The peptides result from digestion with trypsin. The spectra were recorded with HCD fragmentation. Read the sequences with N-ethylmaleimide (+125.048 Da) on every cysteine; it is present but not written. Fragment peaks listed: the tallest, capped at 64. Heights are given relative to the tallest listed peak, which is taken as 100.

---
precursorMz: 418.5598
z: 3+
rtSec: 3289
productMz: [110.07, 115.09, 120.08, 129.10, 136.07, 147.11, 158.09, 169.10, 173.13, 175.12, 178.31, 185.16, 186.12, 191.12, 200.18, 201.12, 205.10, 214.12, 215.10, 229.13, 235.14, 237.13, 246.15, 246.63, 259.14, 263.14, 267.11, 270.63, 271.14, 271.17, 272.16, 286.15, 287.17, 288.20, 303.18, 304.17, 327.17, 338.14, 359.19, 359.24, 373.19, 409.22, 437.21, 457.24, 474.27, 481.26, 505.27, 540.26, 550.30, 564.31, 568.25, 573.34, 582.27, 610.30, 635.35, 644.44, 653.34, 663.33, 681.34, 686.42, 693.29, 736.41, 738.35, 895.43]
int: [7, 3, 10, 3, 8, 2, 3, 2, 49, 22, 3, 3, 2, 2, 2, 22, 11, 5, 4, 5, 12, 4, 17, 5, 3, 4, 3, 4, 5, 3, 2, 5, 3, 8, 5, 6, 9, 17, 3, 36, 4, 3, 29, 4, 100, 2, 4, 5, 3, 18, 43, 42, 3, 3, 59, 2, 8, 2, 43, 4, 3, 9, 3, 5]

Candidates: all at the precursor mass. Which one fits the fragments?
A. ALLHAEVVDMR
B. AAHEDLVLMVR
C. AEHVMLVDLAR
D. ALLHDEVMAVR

C (AEHVMLVDLAR).

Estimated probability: 0.99
Peak labels: y4 at 474.27 | b6 at 681.34 | b5 at 568.25 | y3 at 359.24 | b4 at 437.21 | y1 at 175.12 | b3 at 338.14 | y2 at 246.15 | a6 at 653.34 | imm(H) at 110.07 | b8 at 895.43 | y2-NH3 at 229.13 | a5 at 540.26 | VD internal at 215.10 | y6 at 686.42 | HV internal at 237.13 | y4-NH3 at 457.24 | EH internal at 267.11 | y1-NH3 at 158.09 | a4 at 409.22 | y5^2+ at 287.17 | b6-H2O at 663.33 | HVML internal at 481.26